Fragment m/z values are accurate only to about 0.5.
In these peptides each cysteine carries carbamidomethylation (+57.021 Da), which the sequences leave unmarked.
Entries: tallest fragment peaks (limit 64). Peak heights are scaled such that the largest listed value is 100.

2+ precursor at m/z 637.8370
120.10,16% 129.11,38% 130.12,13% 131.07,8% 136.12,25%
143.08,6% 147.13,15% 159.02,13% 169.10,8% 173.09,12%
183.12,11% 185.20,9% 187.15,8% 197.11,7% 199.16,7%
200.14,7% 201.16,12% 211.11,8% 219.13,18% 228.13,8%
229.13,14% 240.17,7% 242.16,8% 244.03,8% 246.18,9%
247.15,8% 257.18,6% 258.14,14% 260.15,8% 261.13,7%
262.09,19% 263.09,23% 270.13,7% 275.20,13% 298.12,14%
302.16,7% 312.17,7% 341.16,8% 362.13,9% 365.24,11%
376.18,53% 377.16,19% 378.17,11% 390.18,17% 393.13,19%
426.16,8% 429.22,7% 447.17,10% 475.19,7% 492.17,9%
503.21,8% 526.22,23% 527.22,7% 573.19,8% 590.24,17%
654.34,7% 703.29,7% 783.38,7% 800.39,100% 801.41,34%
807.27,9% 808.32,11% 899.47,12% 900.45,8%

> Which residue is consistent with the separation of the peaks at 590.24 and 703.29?
Measured gap 113.05 versus residue mass 113.08: a match to leucine or isoleucine (L/I).

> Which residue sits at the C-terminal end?
K, that is, lysine.

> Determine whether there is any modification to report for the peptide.
Yes. To be listed: oxidation on M3.

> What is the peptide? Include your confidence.
* IDM(+15.99)VPLSLDQK [confident, 99%]

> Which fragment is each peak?
129.11 = y1-18 | 147.13 = y1 | 201.16 = a2 | 211.11 = b2-18 | 229.13 = b2 | 257.18 = y2-18 | 258.14 = y2-17 | 275.20 = y2 | 376.18 = b3 | 377.16 = b3 iso1 | 390.18 = y3 | 447.17 = a4 | 475.19 = b4 | 503.21 = y4 | 573.19 = y5-17 | 590.24 = y5 | 703.29 = y6 | 783.38 = y7-17 | 800.39 = y7 | 801.41 = y7 iso1 | 899.47 = y8 | 900.45 = y8 iso1

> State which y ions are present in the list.
y1, y2, y3, y4, y5, y6, y7 and y8.

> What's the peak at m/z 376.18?
The identity of the m/z 376.18 peak is b3: the first 3 residues (IDM), charge 1+.

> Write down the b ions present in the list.
b2, b3 and b4.

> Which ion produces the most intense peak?
At m/z 800.39 the ion is y7, which denotes the last 7 residues (PLSLDQK), charge 1+.